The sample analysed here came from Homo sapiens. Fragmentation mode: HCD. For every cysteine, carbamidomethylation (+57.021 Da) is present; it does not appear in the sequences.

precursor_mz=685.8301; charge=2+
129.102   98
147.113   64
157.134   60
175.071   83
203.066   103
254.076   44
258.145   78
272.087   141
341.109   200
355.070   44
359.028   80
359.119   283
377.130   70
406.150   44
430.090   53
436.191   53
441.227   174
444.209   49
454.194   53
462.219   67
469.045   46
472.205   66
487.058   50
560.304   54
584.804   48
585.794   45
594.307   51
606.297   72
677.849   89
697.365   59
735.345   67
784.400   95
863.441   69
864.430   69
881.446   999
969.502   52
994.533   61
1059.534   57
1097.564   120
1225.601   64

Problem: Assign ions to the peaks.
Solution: 147.11 -> y1; 560.30 -> y5; 697.37 -> y6; 784.40 -> y7; 881.45 -> y8; 441.23 -> y8²⁺; 994.53 -> y9; 584.80 -> y11²⁺; 203.07 -> b2; 377.13 -> b4; 129.10 -> y1-H2O; 258.15 -> y2-H2O; 863.44 -> y8-H2O; 864.43 -> y8-NH3; 272.09 -> b3-H2O; 359.12 -> b4-H2O; 472.21 -> b5-H2O; 454.19 -> b9-H2O²⁺; 175.07 -> a2; 436.19 -> PSHN internal; 606.30 -> PSHNGL internal

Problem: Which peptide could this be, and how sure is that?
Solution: DSSSLPSHNGLEK [confident, 99%]

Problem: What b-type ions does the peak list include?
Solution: b2 and b4.

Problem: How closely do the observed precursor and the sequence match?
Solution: The theoretical m/z is 685.8310, which gives an error of -1.3 ppm.

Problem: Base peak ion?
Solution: That's y8 at m/z 881.446, in other words the last 8 residues (PSHNGLEK), charge 1+.

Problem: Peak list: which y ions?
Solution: y1, y5, y6, y7, y8, y9 and y11.